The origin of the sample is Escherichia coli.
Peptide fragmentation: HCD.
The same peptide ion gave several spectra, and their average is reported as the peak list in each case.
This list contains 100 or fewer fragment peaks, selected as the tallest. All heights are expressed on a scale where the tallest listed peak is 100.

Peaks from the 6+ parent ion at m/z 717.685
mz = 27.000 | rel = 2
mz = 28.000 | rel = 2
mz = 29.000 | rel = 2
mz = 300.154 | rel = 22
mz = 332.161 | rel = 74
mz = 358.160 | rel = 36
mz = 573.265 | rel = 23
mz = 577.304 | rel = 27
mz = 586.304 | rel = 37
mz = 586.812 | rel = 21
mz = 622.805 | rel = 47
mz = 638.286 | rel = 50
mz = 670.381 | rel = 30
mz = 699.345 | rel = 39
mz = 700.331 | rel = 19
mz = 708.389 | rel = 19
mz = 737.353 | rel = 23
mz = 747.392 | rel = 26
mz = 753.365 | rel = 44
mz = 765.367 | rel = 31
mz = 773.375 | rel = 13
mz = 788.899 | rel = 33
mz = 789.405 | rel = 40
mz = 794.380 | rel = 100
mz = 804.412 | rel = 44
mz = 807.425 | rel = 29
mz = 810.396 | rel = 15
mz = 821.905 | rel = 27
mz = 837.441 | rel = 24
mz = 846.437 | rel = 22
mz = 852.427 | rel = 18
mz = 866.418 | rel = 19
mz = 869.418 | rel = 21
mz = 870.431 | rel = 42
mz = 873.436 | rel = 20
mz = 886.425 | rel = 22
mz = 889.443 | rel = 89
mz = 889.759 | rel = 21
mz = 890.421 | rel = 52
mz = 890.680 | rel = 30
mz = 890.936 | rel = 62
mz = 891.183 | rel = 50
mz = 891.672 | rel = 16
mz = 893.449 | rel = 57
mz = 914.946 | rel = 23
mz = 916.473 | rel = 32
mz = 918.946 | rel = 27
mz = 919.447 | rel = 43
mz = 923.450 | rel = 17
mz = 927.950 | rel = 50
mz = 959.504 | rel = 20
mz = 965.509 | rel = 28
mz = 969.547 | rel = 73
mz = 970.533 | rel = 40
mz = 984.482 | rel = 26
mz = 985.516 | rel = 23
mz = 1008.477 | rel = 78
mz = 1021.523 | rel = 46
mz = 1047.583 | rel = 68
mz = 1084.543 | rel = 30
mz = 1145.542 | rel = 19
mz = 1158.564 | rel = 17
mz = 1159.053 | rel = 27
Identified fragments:
ion	m/z
int. DEL	358.160
y_10²⁺	573.265
y_11²⁺	622.805
y_5	638.286
y_6	737.353
y_14²⁺	765.367
y_7	794.380
y_15²⁺	821.905
y_8	893.449
y_16²⁺	914.946
b_9-H2O	923.450
y_9	1008.477
y_10	1145.542
Possible identities:
  GDVDELIAQNAHRPFFMHGLSHWLGLDVHDVGVYGQDR (probable)
Modified residues: none | Calculated monoisotopic mass: 4300.0661 Da | Matched intensity: 25% | Backbone bonds with an ion: 10 of 37 | Protein: Xaa-Pro aminopeptidase (pepP, P15034) | Order not shown by the fragments: G1-H22, G25-D27, Y34-R38